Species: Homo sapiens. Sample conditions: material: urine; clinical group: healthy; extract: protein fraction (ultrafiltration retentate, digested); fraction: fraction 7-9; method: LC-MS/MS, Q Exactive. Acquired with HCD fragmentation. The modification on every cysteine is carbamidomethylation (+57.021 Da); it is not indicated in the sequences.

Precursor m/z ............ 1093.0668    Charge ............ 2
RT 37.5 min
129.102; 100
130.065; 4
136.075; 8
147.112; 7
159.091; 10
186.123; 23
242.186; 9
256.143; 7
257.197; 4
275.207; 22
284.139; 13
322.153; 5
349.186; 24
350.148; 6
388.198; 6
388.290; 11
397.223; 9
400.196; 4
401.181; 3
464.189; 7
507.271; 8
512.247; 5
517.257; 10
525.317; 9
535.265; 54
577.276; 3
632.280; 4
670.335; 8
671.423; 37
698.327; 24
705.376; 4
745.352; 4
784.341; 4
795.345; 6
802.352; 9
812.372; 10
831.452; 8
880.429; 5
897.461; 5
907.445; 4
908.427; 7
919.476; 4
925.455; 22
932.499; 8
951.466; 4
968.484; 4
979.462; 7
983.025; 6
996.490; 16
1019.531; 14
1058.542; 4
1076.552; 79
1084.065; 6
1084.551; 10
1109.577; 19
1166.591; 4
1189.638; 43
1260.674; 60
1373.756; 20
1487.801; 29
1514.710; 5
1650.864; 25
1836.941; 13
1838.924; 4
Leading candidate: YGKWYNLAIGSTCPWLKK
Chance of being right: 0.99
Lower-ranked matches: none found
Molecular formula: C104H153N25O25S | Monoisotopic mass: 2184.1190 Da | Bonds covered: 15 of 17 | Source protein: Protein AMBP (AMBP, P02760) | Location: 41-58 | Organism: Homo sapiens | Neutral mass: 2184.119 Da | Residues whose order the peaks leave open: Y1-G2, P14-W15
Explained peaks: 129.10 -> y1-H2O, 1076.55 -> y9, 1260.67 -> y11, 535.27 -> b4, 1189.64 -> y10, 671.42 -> y5, 1487.80 -> y13, 1650.86 -> y14, 349.19 -> b3, 698.33 -> b5, 186.12 -> int GK, 275.21 -> y2, 925.46 -> b7, 1373.76 -> y12, 1109.58 -> b9, 996.49 -> b8, 1019.53 -> y8, 284.14 -> int PW, 1836.94 -> y15, 388.29 -> y3, 159.09 -> immonium W, 517.26 -> b4-H2O, 1084.55 -> parent-NH3++, 812.37 -> b6, 525.32 -> int PWLK, 397.22 -> int PWL, 242.19 -> int LK, 507.27 -> a4, 670.34 -> a5, 831.45 -> y6, 932.50 -> y7, 136.08 -> immonium Y, 147.11 -> y1, 979.46 -> b8-NH3, 908.43 -> b7-NH3, 256.14 -> int PW-CO, 464.19 -> int WYN, 350.15 -> int WY, 795.35 -> b6-NH3, 1084.07 -> parent-H2O++, 983.03 -> y16++, 1514.71 -> b13, 897.46 -> a7, 322.15 -> int WY-CO, 257.20 -> y2-H2O, 1058.54 -> y9-H2O, 907.45 -> b7-H2O, 1166.59 -> b10, 577.28 -> int WYNL